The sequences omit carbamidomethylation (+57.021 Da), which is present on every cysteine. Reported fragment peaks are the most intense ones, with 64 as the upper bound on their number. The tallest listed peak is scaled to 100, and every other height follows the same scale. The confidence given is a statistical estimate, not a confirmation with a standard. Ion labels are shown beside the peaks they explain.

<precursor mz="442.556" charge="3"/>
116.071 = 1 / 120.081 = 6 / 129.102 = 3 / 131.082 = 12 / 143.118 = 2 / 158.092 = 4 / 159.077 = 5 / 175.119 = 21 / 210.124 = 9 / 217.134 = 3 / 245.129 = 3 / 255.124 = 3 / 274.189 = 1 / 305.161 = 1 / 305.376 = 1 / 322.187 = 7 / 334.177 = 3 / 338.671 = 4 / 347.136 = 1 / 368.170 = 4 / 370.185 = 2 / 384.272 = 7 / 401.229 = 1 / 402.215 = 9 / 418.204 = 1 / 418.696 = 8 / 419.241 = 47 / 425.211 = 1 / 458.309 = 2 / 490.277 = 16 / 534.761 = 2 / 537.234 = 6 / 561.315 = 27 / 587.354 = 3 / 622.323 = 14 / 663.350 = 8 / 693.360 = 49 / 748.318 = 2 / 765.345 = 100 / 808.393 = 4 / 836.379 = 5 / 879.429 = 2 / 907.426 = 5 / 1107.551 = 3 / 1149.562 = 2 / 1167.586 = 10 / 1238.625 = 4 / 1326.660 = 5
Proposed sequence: no confident match
Neutral mass: 1324.646 Da

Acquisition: Derived from Verticillium dahliae JR2. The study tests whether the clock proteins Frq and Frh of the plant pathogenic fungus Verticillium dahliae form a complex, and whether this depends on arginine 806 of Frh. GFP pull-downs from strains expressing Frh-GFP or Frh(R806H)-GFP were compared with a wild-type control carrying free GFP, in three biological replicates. Conditions of this sample: strain: JR2; material: mycelium; medium: simulated xylem medium; time: 2 days; extract: GFP pull-down eluate. Proteolytic enzyme: trypsin. Recorded on Q Exactive HF. Multiply charged fragments may be listed at their singly charged m/z, since the data were charge-deconvoluted.